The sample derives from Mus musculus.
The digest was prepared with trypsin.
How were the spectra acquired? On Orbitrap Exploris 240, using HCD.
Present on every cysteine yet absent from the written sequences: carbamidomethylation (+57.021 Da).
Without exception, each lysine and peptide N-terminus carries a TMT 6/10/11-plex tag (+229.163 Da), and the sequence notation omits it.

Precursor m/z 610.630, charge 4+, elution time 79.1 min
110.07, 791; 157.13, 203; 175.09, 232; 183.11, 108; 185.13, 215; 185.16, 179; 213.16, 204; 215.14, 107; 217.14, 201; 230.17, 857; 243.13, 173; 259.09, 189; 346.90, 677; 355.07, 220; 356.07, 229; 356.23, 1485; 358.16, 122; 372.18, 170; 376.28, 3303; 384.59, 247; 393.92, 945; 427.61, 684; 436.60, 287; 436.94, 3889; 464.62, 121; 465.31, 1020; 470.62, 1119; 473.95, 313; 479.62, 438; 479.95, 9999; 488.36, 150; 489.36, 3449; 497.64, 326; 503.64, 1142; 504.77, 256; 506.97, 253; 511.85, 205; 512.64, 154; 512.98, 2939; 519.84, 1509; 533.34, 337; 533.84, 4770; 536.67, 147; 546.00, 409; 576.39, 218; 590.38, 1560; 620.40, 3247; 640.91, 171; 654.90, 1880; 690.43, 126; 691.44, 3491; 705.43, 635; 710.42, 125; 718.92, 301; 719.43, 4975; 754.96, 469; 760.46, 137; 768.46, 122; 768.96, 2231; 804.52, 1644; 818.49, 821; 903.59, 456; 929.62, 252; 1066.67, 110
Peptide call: KALTGHLEEVVLAMLK (near certain)
Molecular formula: C103[13C]12H198N23[15N]3O28S
Intensity explained: 83%
Bonds covered: 11 of 15
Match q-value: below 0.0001
Species: Mus musculus
Peak labels: 110.07: H immonium, 157.13: internal AL-CO, 185.13: internal AL, 185.16: internal VL-CO, 213.16: internal VL, 215.14: internal LT, 230.17: whole tag, 243.13: internal LE, 259.09: internal EE, 356.23: b6 3+, 358.16: internal EEV, 372.18: internal LEE, 376.28: y1, 393.92: b7 3+, 436.94: b8 3+, 465.31: b5 2+, 479.95: b9 3+, 489.36: y2, 512.98: b10 3+, 533.84: b6 2+, 546.00: b11 3+, 590.38: b7 2+, 620.40: y3, 654.90: b8 2+, 691.44: y4, 710.42: b9-H2O 2+, 719.43: b9 2+, 768.96: b10 2+, 804.52: y5, 818.49: b11 2+, 903.59: y6, 929.62: b5, 1066.67: b6